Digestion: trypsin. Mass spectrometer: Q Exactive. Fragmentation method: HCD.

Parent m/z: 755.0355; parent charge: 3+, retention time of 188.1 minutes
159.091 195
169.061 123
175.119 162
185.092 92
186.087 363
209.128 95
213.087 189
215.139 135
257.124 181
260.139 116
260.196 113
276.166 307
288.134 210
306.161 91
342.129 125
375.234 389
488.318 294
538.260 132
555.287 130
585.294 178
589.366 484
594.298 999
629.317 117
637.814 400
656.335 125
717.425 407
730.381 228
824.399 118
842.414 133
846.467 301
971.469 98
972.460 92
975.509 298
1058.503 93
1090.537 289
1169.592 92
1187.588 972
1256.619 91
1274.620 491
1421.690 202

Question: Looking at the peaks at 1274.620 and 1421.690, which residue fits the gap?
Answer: Subtraction gives 147.070, which matches the residue mass of phenylalanine (F) (147.068).

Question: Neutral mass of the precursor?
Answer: Taking the proton mass 1.00728 off the m/z and then multiplying by 3 gives 2262.085 Da.

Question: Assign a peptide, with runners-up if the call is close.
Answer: GQAQGLTWFSPDEEQTLVTR
Match confidence: near certain

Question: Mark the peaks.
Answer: 175.119 (y1); 276.166 (y2); 375.234 (y3); 488.318 (y4); 589.366 (y5); 717.425 (y6); 846.467 (y7); 975.509 (y8); 1090.537 (y9); 1187.588 (y10); 594.298 (y10++); 1274.620 (y11); 637.814 (y11++); 1421.690 (y12); 186.087 (b2); 257.124 (b3); 555.287 (b6); 656.335 (b7); 842.414 (b8); 585.294 (y10-H2O++); 1256.619 (y11-H2O); 169.061 (b2-NH3); 538.260 (b6-NH3); 824.399 (b8-H2O); 971.469 (b9-H2O); 972.460 (b9-NH3); 1058.503 (b10-H2O); 185.092 (int. SP); 213.087 (int. PD); 215.139 (int. LT); 260.139 (int. TW-CO); 288.134 (int. TW); 342.129 (int. PDE); 159.091 (W immonium)